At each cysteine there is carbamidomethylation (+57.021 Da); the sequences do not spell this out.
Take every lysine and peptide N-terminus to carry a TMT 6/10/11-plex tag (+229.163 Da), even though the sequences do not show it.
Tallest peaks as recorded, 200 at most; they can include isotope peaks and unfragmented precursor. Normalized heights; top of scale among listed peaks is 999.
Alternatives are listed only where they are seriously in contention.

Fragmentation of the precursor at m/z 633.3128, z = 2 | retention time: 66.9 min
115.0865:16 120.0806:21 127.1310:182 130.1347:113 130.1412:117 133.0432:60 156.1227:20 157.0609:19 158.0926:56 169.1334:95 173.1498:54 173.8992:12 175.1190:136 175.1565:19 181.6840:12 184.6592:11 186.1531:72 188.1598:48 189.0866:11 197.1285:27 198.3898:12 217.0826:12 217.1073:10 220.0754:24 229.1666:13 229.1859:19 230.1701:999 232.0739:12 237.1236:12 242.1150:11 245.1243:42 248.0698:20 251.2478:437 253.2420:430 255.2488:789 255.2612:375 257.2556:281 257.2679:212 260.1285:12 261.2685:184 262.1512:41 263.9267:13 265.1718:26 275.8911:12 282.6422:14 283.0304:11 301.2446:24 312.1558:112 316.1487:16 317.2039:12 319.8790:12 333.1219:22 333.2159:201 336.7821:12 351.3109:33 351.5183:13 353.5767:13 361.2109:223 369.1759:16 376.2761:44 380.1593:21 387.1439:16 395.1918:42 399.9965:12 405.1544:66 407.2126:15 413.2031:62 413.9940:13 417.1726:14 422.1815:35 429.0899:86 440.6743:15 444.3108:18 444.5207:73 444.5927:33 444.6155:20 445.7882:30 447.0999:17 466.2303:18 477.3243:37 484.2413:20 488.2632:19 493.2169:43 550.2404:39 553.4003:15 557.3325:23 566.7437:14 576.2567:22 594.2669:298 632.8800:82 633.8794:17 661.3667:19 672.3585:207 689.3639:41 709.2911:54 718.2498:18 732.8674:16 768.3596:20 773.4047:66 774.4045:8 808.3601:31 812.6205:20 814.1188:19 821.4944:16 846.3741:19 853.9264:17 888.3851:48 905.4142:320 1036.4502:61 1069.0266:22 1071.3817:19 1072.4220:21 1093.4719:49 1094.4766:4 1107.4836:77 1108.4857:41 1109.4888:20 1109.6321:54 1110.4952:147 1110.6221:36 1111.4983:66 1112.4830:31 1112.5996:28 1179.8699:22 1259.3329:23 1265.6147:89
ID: MPVDTACSR (0.99)
Mods: only the fixed ones
Formula: C48[13C]4H89N14[15N]O17S2
Calculated mass: 1264.6107 Da
Error: +0.3 ppm
Share of listed intensity explained: 42%
Cleavages seen: 8 of 8
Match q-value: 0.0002
Protein: Desmoplakin a (A0A3Q2DHX6)
Observed mass: 1264.611 Da
Identified fragments:
230.1701 cleaved tag
905.4142 y8
594.2669 y5
361.2109 b1
672.3585 b4
333.2159 a1
127.1310 reporter
175.1190 y1
130.1412 reporter
130.1347 reporter
312.1558 internal PVD
1265.6147 precursor
405.1544 y3-NH3
773.4047 b5
413.2031 internal PVDT
133.0432 immonium C(cam)
158.0926 y1-NH3
709.2911 y6
888.3851 y8-NH3
493.2169 y4
245.1243 y2-NH3
262.1512 y2
422.1815 y3
808.3601 y7
557.3325 b3
333.1219 internal TAC
576.2567 y5-H2O
484.2413 internal PVDTA
316.1487 internal VDT
774.4045 b5 isotope

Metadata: Sample origin: Cyprinodon variegatus. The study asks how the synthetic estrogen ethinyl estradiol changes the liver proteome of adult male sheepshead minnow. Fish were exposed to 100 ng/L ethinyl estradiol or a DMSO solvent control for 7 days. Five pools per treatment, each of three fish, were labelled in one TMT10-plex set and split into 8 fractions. Experimental condition: run type: fraction series; material: liver; sex: male; TMT mix: 5 ethinyl estradiol 100 ng/L pools and 5 solvent control (DMSO) pools; time: 7 days exposure. Proteins were proteolysed with trypsin. MS/MS acquired on LTQ Orbitrap Elite.